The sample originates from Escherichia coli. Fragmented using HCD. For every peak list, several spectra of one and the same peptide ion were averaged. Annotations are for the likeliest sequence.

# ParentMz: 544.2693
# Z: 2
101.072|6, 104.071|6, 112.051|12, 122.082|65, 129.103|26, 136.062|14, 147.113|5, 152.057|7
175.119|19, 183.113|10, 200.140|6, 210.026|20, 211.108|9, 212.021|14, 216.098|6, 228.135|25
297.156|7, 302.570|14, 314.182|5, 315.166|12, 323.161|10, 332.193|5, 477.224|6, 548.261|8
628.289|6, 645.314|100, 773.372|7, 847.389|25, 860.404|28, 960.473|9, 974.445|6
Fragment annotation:
- y1 +R, 175.119
- y4 +C(+57.02)AA, 477.224
- y5 +A, 548.261
- y6 +P, 645.314
- y6++, 323.161
- y7 +Q, 773.372
- y8 +S, 860.404
- y9 +N, 974.445
- b2 +LN, 228.135
- b3 +S, 315.166
- y6-NH3, 628.289
- b2-NH3, 211.108
- b3-H2O, 297.156
- a2, 200.140
- int(SQ), 216.098
- Imm-Q, 101.072
Assignment: LNSQPAC(+57.02)AAR (99%)
Backbone bonds with an ion: 7 of 9
Residues whose order the peaks leave open: C7-A9